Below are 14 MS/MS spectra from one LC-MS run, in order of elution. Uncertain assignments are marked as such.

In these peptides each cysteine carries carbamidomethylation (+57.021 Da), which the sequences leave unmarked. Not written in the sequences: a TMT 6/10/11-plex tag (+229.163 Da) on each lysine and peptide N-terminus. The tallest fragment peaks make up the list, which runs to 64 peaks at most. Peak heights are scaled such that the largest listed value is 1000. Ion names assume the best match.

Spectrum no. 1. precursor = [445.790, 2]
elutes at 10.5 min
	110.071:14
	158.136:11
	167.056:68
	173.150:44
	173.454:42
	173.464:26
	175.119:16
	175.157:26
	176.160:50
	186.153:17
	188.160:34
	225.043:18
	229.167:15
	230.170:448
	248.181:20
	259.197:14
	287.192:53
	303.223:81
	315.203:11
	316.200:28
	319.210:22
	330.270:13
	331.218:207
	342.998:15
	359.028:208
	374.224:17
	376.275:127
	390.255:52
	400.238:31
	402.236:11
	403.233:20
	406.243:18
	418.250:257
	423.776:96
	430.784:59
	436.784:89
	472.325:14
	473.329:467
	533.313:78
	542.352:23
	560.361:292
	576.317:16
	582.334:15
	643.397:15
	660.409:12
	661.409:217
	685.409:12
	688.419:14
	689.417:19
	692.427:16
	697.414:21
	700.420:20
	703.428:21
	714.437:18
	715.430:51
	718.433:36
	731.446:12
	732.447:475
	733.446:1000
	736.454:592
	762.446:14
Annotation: nothing assigned
Suggested sequence: unidentified

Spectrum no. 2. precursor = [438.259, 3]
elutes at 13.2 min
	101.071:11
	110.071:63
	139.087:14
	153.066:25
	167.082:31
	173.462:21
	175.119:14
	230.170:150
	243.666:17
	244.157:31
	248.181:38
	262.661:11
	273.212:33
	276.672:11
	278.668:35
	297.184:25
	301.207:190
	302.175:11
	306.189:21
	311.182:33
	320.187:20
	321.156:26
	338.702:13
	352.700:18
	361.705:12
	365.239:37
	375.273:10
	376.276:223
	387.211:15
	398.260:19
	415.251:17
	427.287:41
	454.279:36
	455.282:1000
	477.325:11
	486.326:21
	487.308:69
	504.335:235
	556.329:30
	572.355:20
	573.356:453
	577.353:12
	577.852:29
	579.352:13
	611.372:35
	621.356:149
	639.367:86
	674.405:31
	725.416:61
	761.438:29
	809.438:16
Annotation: nothing assigned
Suggested sequence: unassigned

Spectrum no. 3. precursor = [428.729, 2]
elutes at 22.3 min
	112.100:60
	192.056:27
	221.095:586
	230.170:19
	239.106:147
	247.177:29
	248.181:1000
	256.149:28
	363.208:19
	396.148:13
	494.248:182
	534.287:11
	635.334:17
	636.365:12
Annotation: nothing assigned
Suggested sequence: no reliable match

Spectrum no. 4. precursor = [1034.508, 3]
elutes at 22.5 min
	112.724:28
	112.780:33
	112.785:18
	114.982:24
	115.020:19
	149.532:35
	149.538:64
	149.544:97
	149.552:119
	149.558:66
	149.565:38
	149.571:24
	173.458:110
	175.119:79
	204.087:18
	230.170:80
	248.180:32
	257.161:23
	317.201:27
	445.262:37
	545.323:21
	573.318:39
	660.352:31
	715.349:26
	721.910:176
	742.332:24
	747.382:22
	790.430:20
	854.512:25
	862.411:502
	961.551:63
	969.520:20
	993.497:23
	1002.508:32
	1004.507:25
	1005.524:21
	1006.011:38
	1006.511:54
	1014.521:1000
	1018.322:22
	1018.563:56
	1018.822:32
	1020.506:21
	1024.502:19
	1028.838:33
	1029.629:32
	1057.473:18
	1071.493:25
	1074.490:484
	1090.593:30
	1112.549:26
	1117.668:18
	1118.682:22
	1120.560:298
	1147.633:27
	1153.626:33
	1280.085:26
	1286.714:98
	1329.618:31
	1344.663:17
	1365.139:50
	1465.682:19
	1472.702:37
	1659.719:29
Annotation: nothing assigned
Suggested sequence: no confident match

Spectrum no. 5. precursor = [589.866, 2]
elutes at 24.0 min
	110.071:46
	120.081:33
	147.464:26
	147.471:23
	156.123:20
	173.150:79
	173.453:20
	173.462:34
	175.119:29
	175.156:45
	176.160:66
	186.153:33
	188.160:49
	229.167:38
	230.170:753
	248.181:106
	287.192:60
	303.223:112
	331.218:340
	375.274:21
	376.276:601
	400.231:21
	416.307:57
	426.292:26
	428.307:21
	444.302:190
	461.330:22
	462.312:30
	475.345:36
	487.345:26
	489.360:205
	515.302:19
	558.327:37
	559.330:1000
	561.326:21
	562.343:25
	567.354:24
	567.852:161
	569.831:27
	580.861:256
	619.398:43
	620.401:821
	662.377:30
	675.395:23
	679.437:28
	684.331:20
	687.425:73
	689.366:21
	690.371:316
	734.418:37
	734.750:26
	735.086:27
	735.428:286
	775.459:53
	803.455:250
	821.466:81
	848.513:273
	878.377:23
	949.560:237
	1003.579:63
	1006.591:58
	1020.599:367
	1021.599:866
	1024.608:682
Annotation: nothing assigned
Suggested sequence: unassigned

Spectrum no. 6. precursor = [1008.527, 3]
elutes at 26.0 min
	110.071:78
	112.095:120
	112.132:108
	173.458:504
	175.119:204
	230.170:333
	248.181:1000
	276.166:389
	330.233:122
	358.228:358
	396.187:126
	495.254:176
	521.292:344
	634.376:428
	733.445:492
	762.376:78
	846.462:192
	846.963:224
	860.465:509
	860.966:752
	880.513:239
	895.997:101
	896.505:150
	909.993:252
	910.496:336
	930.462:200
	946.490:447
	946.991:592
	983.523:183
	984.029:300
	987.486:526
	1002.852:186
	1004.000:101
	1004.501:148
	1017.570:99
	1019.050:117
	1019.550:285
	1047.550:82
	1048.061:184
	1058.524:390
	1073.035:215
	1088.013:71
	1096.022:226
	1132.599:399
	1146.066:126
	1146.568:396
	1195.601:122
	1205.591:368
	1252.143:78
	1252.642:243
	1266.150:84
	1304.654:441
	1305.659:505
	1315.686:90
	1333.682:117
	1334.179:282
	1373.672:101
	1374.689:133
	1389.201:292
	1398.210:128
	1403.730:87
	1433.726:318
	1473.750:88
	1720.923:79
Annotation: nothing assigned
Suggested sequence: not identified

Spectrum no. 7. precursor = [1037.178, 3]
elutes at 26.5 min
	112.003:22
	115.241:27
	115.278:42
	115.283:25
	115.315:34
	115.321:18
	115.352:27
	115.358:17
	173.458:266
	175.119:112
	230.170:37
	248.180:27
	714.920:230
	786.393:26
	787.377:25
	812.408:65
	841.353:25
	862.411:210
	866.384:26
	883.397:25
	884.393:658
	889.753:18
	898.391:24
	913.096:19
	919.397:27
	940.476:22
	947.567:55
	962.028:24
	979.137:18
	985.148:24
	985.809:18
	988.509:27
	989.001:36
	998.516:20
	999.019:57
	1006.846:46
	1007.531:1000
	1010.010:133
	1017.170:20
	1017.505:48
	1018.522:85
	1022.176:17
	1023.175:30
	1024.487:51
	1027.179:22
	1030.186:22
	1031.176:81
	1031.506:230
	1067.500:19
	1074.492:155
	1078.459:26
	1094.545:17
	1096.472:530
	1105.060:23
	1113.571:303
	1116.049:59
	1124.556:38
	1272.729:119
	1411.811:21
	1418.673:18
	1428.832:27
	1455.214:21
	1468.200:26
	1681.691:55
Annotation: nothing assigned
Suggested sequence: unidentified

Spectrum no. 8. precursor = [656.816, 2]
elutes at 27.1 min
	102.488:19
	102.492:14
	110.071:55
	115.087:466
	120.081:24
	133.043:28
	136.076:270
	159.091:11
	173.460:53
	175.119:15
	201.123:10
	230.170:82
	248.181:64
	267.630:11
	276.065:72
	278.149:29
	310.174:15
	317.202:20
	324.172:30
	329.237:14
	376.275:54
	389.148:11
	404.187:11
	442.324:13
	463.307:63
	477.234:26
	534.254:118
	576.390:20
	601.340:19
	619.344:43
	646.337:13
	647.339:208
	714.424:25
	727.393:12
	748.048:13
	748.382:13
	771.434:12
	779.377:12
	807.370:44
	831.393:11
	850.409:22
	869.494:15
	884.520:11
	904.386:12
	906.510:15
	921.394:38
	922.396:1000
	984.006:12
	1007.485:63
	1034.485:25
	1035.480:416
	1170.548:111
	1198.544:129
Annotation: nothing assigned
Suggested sequence: no peptide assigned

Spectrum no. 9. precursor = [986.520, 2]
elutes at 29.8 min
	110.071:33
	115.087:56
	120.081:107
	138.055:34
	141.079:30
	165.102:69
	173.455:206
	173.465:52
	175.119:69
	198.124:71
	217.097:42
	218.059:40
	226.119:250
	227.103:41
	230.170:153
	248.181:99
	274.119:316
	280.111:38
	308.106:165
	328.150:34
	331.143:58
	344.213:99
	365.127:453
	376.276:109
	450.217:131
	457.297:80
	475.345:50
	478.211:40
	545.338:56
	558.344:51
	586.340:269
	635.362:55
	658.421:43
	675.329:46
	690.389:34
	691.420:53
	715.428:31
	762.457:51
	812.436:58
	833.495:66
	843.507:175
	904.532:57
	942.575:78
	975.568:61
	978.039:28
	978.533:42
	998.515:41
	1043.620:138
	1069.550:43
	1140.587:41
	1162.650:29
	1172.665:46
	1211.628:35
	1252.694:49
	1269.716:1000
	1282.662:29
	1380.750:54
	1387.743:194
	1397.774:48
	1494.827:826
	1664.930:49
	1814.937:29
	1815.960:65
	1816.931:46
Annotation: nothing assigned
Suggested sequence: no reliable match
A peptide near this m/z would explain some peaks: NLEPEWAAAASEVK/2 at m/z 987.04, with y1 = 376.28; b2 = 457.30; y2 = 475.35; b3 = 586.34; y4 = 691.42; y5 = 762.46; b5 = 812.44; y6 = 833.50; y7 = 904.53; y8 = 975.57; b6 = 998.52; b7 = 1069.55; b8 = 1140.59; b9 = 1211.63; b10 = 1282.66; y11 = 1387.74

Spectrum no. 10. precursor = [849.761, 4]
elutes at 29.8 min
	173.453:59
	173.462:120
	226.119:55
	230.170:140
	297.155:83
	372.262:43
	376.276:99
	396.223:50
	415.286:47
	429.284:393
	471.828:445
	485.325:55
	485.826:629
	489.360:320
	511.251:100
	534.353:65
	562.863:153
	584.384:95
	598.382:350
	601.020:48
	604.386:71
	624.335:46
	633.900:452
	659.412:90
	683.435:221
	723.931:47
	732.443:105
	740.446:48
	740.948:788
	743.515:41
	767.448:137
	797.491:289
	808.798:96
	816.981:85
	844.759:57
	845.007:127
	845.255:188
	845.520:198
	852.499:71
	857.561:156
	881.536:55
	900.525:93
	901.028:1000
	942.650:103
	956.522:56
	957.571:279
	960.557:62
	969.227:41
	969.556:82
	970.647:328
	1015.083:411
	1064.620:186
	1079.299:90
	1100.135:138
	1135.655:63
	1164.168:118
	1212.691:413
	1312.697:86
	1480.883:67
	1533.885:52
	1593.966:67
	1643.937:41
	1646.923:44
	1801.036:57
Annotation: nothing assigned
Suggested sequence: unknown

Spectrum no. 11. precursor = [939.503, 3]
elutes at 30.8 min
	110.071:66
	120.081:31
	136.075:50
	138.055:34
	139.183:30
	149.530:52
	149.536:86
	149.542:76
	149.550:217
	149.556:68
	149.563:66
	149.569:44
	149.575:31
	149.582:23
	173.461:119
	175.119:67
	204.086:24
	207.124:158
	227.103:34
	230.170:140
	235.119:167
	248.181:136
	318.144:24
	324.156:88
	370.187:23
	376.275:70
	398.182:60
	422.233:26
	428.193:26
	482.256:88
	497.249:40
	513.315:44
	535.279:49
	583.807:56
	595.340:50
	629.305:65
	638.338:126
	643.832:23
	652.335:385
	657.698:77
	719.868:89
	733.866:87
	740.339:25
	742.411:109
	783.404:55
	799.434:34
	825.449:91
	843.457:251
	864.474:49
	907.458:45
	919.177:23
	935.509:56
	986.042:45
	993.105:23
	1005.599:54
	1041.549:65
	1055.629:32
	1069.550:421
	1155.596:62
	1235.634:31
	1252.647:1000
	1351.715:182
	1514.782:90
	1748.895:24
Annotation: nothing assigned
Suggested sequence: no confident match

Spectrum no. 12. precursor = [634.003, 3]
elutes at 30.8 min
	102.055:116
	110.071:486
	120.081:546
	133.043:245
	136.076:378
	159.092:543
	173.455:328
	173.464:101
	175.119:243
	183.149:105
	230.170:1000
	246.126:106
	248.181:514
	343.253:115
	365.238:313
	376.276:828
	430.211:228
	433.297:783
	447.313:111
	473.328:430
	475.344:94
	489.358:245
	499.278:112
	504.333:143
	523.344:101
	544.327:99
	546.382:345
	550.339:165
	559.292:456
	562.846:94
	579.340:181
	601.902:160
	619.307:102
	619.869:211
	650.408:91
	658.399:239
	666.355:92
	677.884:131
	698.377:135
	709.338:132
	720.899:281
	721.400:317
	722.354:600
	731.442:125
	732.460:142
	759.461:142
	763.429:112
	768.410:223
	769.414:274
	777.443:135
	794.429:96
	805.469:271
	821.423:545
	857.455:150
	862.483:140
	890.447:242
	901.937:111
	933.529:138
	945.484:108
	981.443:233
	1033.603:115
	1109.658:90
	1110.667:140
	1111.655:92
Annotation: nothing assigned
Suggested sequence: unidentified

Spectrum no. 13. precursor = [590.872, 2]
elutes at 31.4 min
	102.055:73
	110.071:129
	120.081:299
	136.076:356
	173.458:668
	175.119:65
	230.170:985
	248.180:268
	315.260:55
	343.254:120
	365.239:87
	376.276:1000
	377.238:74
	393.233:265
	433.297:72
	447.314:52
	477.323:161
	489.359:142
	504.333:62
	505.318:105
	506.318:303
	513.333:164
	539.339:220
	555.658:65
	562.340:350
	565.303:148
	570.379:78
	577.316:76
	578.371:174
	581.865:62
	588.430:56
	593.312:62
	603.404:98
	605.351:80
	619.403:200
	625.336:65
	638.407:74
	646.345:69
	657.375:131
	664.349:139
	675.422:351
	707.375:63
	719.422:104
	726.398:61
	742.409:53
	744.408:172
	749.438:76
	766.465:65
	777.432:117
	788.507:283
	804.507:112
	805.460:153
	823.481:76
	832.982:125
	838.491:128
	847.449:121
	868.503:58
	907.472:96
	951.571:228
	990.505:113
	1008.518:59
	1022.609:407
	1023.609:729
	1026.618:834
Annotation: nothing assigned
Suggested sequence: unassigned

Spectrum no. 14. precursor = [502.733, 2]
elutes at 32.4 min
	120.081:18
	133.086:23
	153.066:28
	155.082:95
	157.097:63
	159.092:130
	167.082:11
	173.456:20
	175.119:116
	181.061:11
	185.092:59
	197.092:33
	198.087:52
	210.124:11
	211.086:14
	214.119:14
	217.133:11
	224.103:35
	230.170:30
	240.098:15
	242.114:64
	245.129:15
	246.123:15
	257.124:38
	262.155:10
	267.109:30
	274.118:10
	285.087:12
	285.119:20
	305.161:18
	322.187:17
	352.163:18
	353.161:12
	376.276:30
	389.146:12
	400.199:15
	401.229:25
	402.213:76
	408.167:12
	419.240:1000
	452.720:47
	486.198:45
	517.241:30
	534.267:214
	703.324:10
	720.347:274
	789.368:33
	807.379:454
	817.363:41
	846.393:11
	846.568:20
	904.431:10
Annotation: nothing assigned
Suggested sequence: not identified

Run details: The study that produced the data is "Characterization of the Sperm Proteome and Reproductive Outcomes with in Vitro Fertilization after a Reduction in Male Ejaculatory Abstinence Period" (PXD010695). Biological source: Homo sapiens. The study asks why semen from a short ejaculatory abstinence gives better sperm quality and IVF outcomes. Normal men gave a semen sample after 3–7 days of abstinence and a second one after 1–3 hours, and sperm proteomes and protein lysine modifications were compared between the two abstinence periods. The sample: material: sperm from semen; clinical group: normal. Digested with trypsin. These are HCD spectra acquired on Orbitrap Fusion.